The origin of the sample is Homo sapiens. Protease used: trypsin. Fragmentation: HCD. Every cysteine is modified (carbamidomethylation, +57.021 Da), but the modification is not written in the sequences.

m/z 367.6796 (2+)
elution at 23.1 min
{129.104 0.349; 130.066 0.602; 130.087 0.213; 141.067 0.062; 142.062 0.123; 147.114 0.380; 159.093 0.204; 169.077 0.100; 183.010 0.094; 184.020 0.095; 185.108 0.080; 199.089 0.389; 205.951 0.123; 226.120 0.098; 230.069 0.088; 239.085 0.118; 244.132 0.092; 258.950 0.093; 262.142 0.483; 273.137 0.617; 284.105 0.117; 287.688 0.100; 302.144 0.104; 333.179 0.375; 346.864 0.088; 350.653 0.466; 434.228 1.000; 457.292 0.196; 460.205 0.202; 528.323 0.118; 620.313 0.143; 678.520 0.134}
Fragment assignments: 147.114: y1 +K, 262.142: y2 +D, 333.179: y3 +A, 434.228: y4 +T, 620.313: y5 +W, 129.104: y1-H2O, 130.087: y1-NH3, 244.132: y2-H2O, 302.144: y5-NH3²⁺, 284.105: b2-NH3, 273.137: a2, 159.093: immonium W
Interpretation: NWTADK (high, 99%)
Monoisotopic mass: 733.3395 Da
Intensity explained: 55%
Source protein: Protein KRBA1 (KRBA1, A5PL33)
Location: 536-541
Taxon: Homo sapiens